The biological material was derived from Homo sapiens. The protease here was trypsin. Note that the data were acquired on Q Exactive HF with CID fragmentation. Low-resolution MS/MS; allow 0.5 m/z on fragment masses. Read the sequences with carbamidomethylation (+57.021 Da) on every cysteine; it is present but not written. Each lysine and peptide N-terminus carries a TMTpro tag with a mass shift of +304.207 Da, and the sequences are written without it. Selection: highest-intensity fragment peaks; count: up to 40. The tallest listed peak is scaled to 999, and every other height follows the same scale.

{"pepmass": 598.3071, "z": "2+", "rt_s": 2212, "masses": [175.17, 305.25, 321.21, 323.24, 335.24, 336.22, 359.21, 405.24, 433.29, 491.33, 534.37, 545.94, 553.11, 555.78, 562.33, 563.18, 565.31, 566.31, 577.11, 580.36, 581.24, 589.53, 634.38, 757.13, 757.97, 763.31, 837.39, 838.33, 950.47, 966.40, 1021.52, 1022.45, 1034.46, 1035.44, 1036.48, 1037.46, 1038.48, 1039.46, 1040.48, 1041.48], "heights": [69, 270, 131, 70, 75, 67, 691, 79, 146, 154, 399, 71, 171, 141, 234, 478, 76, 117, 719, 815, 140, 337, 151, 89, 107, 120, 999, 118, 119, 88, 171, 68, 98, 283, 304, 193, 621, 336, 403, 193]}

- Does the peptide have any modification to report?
  No, none.

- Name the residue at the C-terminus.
  Arginine [R].

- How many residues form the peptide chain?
  A total of 7 residues.

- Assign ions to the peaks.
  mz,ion
175.17,y1
359.21,y3
405.24,a1
433.29,b1
534.37,a2
562.33,b2
589.53,p-18^2
634.38,y5
763.31,y6
837.39,b4
838.33,b4+i
950.47,b5
1021.52,b6
1022.45,b6+i

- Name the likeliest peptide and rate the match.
  QECDIAR
Confidence: very high, 98%

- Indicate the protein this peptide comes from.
  Junctophilin-1 (JPH1, Q9HDC5), residues 400 to 406.